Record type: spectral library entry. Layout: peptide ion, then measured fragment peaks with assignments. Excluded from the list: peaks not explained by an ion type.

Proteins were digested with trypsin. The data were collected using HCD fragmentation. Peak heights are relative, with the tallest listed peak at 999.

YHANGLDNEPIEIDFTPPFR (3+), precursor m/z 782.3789
<peaks>
110.07,259 (immonium H)
120.08,731 (immonium F)
136.08,376 (immonium Y)
175.12,316 (y1+)
183.15,469 (int PI-CO)
199.11,270 (int TP)
211.15,210 (int PI)
227.10,593 (int EP)
230.08,95 (int DN)
258.65,130 (y4++)
301.13,173 (b2+)
340.19,462 (int EPI)
372.17,138 (b3+)
419.24,125 (y3+)
507.72,213 (b9++)
516.30,999 (y4+)
543.24,88 (b5+)
556.25,127 (b10++)
568.30,102 (int PIEID)
617.34,355 (y5+)
656.32,204 (b6+)
764.41,588 (y6+)
879.44,862 (y7+)
992.52,474 (y8+)
996.42,156 (b9-H2O+)
997.41,218 (b9-NH3+)
1014.43,789 (b9+)
1121.57,581 (y9+)
1224.57,106 (b11+)
1331.70,95 (y11+)
1353.62,129 (b12+)
</peaks>
Match probability: 0.99

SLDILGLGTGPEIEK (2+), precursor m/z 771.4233
<peaks>
129.10,42 (y1-H2O+)
130.09,33 (y1-NH3+)
147.11,56 (y1+)
171.11,22 (int LG)
173.13,352 (a2+)
183.11,22 (b2-H2O+)
199.18,40 (int IL-CO)
201.12,489 (b2+)
227.10,48 (int PE)
227.18,45 (int IL)
229.12,112 (int LD)
258.15,76 (y2-H2O+)
276.16,80 (y2+)
284.13,61 (int GPE)
284.20,28 (int ILG)
298.14,32 (b3-H2O+)
316.15,999 (b3+)
340.19,36 (int PEI)
342.20,38 (int LDI)
389.24,63 (y3+)
397.21,20 (int GPEI)
399.22,52 (int DILG)
401.24,159 (a4+)
411.23,58 (b4-H2O+)
429.24,245 (b4+)
514.33,32 (a5+)
524.31,20 (b5-H2O+)
542.32,21 (b5+)
581.33,49 (b6-H2O+)
599.34,52 (b6+)
615.34,131 (y5+)
672.36,202 (y6+)
773.41,134 (y7+)
812.42,48 (y8-H2O+)
830.43,475 (y8+)
943.51,108 (y9+)
982.52,53 (y10-H2O+)
1000.53,628 (y10+)
1095.60,32 (y11-H2O+)
1113.62,285 (y11+)
1226.70,29 (y12+)
1341.72,51 (y13+)
</peaks>
Match probability: 0.99

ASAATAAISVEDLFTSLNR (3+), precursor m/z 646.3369
<peaks>
120.08,999 (immonium F)
159.08,151 (b2+)
159.11,156 (int SV-CO)
173.09,103 (int AT)
173.13,73 (int IS-CO)
175.12,422 (y1+)
183.11,103 (int IS-H2O)
187.11,119 (int SV)
201.12,200 (int IS)
212.10,224 (b3-H2O+)
226.12,71 (int AAT-H2O)
230.11,126 (b3+)
244.13,123 (int AAT)
272.14,81 (y2-NH3+)
289.16,105 (y2+)
301.15,69 (b4+)
315.17,69 (int SLN)
384.19,108 (b5-H2O+)
402.25,116 (y3+)
431.18,76 (int SVED)
455.23,192 (b6-H2O+)
473.24,88 (b6+)
489.28,389 (y4+)
526.26,142 (b7-H2O+)
590.33,740 (y5+)
657.36,82 (b8+)
719.38,70 (y6-H2O+)
726.38,97 (b9-H2O+)
737.40,755 (y6+)
850.48,197 (y7+)
965.51,220 (y8+)
1094.55,226 (y9+)
1280.65,136 (y11+)
</peaks>
Match probability: 0.99

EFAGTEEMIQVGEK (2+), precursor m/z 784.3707
<peaks>
120.08,630 (immonium F)
129.10,836 (y1-H2O+)
130.09,283 (y1-NH3+)
147.11,588 (y1+)
249.12,999 (a2+)
258.15,188 (y2-H2O+)
259.11,266 (b2-H2O+)
277.12,371 (b2+)
330.15,215 (b3-H2O+)
333.18,401 (y3+)
432.25,367 (y4+)
543.28,198 (y5-NH3+)
560.31,313 (y5+)
673.39,291 (y6+)
786.43,225 (y7-H2O+)
804.43,267 (y7+)
933.48,316 (y8+)
1062.52,298 (y9+)
1220.59,267 (y11+)
1291.62,182 (y12+)
</peaks>
Match probability: 0.99

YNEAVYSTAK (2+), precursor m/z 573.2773
<peaks>
129.10,400 (y1-H2O+)
130.09,115 (y1-NH3+)
136.08,999 (immonium Y)
147.11,292 (y1+)
218.15,72 (y2+)
261.09,111 (b2-NH3+)
278.12,144 (b2+)
315.13,65 (int NEA)
319.20,72 (y3+)
390.13,73 (b3-NH3+)
406.23,136 (y4+)
569.29,254 (y5+)
668.36,165 (y6+)
739.40,151 (y7+)
868.45,125 (y8+)
982.48,67 (y9+)
</peaks>
Match probability: 0.99